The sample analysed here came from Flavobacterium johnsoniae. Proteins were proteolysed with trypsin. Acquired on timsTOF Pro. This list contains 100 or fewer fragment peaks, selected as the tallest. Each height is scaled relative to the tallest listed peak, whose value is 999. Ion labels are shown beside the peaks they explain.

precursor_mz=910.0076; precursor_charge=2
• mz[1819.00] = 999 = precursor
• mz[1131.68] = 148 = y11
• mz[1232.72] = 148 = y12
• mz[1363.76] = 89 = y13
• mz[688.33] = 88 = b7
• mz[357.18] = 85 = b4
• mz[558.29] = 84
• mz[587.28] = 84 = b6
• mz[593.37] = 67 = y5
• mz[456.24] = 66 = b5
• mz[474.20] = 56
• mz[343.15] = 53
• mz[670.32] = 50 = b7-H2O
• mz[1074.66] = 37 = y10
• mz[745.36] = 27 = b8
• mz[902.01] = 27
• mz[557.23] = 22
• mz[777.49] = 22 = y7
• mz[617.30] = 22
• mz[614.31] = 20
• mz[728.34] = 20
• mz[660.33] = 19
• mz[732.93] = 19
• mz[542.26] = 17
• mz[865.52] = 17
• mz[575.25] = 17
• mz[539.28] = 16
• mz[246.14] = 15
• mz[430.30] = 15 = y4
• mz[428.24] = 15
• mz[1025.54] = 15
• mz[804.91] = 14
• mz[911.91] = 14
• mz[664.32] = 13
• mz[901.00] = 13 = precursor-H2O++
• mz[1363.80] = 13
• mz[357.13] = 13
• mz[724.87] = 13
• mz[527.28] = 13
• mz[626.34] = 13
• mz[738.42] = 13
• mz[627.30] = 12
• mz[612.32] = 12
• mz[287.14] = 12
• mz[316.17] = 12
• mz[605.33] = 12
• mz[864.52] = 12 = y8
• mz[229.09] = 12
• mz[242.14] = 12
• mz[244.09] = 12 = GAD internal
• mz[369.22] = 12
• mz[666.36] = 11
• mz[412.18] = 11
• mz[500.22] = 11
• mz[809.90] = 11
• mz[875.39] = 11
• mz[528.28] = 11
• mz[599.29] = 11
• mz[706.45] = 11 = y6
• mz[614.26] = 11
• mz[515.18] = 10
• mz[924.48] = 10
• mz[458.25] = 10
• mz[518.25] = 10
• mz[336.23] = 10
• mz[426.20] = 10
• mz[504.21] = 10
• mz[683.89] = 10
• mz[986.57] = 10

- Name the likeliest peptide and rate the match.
  IGADVMTGPLSAIYGLLK, probability 0.99